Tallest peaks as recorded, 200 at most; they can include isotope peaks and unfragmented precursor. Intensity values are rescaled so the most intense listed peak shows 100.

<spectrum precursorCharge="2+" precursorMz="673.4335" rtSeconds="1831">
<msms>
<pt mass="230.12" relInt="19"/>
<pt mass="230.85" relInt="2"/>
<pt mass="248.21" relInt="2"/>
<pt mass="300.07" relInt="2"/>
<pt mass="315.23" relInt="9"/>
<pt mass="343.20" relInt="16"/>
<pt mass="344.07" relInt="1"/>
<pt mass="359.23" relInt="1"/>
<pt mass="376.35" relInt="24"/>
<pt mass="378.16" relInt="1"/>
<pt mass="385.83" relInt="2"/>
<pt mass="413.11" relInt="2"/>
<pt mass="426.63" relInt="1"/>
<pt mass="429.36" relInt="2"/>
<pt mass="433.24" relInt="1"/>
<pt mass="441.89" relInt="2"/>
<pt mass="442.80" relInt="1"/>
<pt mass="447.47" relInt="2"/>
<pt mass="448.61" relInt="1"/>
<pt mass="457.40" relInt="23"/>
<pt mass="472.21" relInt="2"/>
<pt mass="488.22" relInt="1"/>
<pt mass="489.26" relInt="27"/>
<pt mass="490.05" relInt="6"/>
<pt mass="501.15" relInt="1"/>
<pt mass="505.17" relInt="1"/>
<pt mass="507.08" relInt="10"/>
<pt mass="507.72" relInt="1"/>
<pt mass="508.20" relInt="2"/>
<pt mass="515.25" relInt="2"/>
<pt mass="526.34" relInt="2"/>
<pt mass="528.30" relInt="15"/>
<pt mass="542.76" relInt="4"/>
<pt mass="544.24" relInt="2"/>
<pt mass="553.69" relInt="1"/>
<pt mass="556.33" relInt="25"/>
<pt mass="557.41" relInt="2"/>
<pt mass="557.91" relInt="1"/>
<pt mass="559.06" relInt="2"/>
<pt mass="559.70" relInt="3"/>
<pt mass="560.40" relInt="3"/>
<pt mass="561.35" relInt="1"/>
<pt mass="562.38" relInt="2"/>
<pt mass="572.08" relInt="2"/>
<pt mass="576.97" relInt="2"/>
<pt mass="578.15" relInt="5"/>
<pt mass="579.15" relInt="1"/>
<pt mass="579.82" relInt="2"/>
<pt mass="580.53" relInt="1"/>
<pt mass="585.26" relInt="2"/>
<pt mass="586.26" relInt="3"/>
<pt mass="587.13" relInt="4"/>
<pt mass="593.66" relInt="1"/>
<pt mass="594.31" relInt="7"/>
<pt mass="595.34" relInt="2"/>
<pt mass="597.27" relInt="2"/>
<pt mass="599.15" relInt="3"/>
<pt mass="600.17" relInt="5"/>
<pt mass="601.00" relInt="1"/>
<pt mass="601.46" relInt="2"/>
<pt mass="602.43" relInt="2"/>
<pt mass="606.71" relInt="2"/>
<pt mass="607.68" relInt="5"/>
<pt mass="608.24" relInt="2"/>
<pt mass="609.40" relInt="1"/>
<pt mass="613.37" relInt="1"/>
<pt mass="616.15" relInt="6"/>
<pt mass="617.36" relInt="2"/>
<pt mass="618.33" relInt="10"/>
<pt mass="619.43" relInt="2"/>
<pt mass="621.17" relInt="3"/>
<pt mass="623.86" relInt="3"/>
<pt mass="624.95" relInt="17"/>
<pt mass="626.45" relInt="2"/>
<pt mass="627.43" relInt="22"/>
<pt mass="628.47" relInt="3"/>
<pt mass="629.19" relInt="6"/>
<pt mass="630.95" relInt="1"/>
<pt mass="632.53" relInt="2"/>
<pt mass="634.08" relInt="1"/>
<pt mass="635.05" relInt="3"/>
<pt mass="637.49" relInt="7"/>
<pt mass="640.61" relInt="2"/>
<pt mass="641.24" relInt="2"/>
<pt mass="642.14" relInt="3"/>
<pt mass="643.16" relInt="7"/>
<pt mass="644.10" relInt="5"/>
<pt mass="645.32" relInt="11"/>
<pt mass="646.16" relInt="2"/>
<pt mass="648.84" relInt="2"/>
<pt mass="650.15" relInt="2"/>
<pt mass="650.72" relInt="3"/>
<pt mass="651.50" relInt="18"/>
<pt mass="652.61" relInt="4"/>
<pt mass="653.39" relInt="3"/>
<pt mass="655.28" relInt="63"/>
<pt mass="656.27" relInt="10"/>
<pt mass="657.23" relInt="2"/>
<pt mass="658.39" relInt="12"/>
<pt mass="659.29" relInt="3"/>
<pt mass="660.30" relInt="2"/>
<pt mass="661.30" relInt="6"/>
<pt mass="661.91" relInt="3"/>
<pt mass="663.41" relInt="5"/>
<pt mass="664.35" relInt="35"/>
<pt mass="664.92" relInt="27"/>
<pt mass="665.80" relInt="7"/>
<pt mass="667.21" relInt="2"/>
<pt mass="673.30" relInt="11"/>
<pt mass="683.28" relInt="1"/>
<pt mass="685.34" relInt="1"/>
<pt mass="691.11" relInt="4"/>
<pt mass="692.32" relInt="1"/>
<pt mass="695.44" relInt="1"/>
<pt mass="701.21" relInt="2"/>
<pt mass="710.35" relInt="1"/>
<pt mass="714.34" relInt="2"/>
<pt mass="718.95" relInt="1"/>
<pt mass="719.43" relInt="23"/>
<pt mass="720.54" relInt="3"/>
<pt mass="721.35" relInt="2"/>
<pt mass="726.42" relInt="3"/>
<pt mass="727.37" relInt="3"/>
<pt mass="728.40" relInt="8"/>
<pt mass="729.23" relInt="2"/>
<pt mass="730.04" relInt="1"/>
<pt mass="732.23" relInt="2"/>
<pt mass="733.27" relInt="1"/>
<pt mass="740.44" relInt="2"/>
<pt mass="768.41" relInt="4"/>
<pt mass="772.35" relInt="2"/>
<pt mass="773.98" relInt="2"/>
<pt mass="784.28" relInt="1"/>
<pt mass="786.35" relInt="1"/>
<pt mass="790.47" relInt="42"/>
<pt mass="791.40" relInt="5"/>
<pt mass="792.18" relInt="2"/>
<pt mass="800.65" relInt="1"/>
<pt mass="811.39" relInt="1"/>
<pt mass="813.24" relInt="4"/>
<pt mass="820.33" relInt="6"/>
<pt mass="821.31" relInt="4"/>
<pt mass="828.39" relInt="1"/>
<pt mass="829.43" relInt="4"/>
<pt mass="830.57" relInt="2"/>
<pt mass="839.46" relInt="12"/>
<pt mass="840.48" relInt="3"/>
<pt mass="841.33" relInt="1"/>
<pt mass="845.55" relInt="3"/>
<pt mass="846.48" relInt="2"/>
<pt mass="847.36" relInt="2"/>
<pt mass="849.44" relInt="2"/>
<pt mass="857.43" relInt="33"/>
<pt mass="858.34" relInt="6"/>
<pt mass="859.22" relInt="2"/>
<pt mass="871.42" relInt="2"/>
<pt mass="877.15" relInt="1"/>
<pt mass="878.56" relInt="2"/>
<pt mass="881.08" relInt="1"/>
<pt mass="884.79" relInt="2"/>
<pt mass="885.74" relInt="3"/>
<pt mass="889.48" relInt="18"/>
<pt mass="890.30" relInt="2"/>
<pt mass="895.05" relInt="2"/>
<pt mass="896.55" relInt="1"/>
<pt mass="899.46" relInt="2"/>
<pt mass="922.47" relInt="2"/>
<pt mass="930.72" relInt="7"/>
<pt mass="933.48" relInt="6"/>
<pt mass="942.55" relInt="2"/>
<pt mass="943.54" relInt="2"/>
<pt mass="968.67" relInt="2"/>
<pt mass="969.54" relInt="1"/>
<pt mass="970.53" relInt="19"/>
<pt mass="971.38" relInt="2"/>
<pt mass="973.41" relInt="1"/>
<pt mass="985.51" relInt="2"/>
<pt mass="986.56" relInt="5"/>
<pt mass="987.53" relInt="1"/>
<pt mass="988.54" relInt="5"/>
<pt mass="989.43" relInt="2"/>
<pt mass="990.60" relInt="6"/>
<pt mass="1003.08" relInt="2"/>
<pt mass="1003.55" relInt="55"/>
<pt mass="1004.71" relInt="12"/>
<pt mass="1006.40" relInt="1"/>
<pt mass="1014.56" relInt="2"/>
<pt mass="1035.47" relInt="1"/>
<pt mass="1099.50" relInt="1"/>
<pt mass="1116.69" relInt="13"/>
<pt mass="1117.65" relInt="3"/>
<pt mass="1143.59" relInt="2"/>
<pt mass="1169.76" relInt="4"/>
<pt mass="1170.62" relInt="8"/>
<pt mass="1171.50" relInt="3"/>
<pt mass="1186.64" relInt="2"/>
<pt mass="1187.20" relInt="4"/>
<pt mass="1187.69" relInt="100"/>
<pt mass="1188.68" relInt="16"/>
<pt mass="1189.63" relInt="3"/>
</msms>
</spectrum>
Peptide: [TMT6plex]-INVATELK[TMT6plex]
Estimated probability: 99%
Modified residues: a TMT 6/10/11-plex tag on the N-terminus and a TMT 6/10/11-plex tag on K8
Elemental formula: C55[13C]8H110N12[15N]2O17
Bond coverage: 7 of 7
Protein's organism: Escherichia coli
Labelled peaks: 315.23 a1, 343.20 b1, 376.35 y1, 457.40 b2, 489.26 y2, 528.30 a3, 556.33 b3, 557.41 b3 isotope, 618.33 y3, 619.43 y3 isotope, 627.43 b4, 628.47 b4 isotope, 664.35 precursor-H2O 2+, 719.43 y4, 720.54 y4 isotope, 728.40 b5, 729.23 b5 isotope, 790.47 y5, 791.40 y5 isotope, 839.46 b6-H2O, 857.43 b6, 858.34 b6 isotope, 889.48 y6, 890.30 y6 isotope, 970.53 b7, 971.38 b7 isotope, 986.56 y7-NH3, 987.53 y7-NH3 isotope, 1003.55 y7, 1004.71 y7 isotope

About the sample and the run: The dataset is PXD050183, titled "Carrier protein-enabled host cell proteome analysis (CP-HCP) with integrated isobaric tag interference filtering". organism=Escherichia coli. Sample details: strain: DH5-alpha; material: cell lysate digest; medium: LB broth. Protease: trypsin. Instrument: Orbitrap Fusion, CID. Low-resolution MS/MS; allow 0.5 m/z on fragment masses.